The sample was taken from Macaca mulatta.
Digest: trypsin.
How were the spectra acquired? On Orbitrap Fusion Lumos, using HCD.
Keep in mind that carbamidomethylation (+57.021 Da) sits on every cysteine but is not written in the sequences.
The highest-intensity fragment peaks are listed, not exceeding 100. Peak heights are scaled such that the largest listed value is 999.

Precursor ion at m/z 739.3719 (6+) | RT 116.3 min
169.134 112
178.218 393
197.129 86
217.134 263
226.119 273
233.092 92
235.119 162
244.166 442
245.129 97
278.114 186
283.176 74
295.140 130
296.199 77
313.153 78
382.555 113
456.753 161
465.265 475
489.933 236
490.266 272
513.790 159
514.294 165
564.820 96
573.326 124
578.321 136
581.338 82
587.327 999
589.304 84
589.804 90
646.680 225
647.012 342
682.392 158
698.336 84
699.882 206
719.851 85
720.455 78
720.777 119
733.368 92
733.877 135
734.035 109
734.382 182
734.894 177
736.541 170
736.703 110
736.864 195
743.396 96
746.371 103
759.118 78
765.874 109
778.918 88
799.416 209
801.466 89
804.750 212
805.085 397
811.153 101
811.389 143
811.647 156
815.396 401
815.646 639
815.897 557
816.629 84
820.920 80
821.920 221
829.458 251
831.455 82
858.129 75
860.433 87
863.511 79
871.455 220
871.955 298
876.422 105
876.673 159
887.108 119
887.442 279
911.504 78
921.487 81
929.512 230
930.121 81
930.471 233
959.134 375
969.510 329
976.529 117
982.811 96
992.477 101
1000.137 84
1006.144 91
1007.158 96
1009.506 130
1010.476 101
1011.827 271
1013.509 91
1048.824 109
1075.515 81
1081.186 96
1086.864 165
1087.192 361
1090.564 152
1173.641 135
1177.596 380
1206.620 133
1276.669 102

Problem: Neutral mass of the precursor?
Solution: 4430.188 Da, calculated as (m/z − 1.00728) × 6.

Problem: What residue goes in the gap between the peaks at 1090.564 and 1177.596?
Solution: For a gap of 87.032, the match is serine (S), with residue mass 87.032.

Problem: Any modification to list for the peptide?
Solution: None to report.

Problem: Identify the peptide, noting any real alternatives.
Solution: HPLKPDIQPFPQSASESCPGKFKSEFSQVSNFFTHSLPK (confidence 99%)

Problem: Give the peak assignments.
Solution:
  587.327 b(10)^2
  465.265 b(8)^2
  244.166 y(2)
  805.085 y(21)^3 M+1
  1177.596 y(10)
  959.134 y(25)^3
  1087.192 y(29)^3 M+1
  887.442 y(23)^3 M+1
  226.119 internal QP
  1011.827 y(27)^3
  217.134 internal PF-CO
  829.458 y(7)
  930.471 b(17)^2
  929.512 b(8)
  804.750 y(21)^3
  699.882 b(12)^2
  736.864 prec-NH3^6 M+2
  734.382 b(13)-H2O^2
  734.894 b(13)-NH3^2
  736.541 prec-NH3^6
  514.294 b(9)^2 M+1
  1086.864 y(29)^3
  235.119 b(2)
  456.753 b(8)-NH3^2
  513.790 b(9)^2
  682.392 y(6)
  1090.564 y(9)
  578.321 b(10)-H2O^2
  1173.641 b(10)
  1206.620 y(21)^2
  295.140 internal PQS-H2O
  887.108 y(23)^3
  976.529 y(8)
  736.703 prec-NH3^6 M+1
  1276.669 y(11)
  1010.476 b(18)^2
  245.129 internal PF
  743.396 b(13)^2
  982.811 y(26)^3
  589.804 y(10)^2 M+1
  801.466 b(7)
  778.918 b(14)^2
  589.304 y(10)^2
  581.338 y(5)
  930.121 y(24)^3
  911.504 b(8)-H2O
  313.153 internal PQS
  283.176 internal PGK

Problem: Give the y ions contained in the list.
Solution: y2, y5, y6, y7, y8, y9, y10, y11, y21, y23, y24, y25, y26, y27 and y29.

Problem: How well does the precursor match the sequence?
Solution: The calculated m/z equals 739.3705; accordingly, the error equals +1.9 ppm.

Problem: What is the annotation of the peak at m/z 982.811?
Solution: The ion y(26)^3 gives the peak at m/z 982.811; it corresponds to the last 26 residues (ASESCPGKFKSEFSQVSNFFTHSLPK), charge 3+.

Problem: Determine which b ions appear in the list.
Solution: b2, b7, b8, b9, b10, b12, b13, b14, b17 and b18.